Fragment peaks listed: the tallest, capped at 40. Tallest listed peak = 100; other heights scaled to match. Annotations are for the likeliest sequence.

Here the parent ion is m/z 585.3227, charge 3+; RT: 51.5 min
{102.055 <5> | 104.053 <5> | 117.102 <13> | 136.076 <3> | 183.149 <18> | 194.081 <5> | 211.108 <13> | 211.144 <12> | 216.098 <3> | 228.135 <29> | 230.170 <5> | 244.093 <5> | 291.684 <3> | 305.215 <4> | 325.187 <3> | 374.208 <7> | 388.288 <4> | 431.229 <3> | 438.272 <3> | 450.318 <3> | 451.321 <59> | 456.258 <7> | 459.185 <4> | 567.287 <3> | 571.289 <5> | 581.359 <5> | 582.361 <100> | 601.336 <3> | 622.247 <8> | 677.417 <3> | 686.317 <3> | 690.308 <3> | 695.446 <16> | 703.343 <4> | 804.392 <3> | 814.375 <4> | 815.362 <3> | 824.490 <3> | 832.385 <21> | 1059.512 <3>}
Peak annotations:
| m/z | ion |
|---|---|
| 102.055 | imm. E |
| 104.053 | imm. M |
| 136.076 | imm. Y |
| 183.149 | PI-28 internal |
| 211.108 | b2-17 |
| 211.144 | PI internal |
| 216.098 | TN internal |
| 228.135 | b2 |
| 244.093 | NE internal |
| 291.684 | y2^2+ |
| 305.215 | whole tag |
| 325.187 | b3 |
| 374.208 | PIY internal |
| 431.229 | PIYG internal |
| 438.272 | b4 |
| 451.321 | y1 |
| 582.361 | y2 |
| 601.336 | b5 |
| 695.446 | y3 |
| 824.490 | y4 |
| 1059.512 | b10 |
Best match: VQPIYGGTNEIMK[TMTpro]
Conf.: 0.99
PTMs: a TMTpro tag on K13
Theoretical neutral mass: 1752.9405 Da
Error: +3.3 ppm
Share of listed intensity explained: 74%
Bond coverage: 8 of 12
Protein: Long-chain specific acyl-CoA dehydrogenase, mitochondrial (Acadl, P51174)
Residues: 407-419
Residues the ladder does not order: V1-Q2, G6-N9

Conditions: The material is from Mus musculus. Experimental condition: material: heart. Digested with trypsin. The fragmentation method was HCD, and the measurements were made on Orbitrap Fusion Lumos.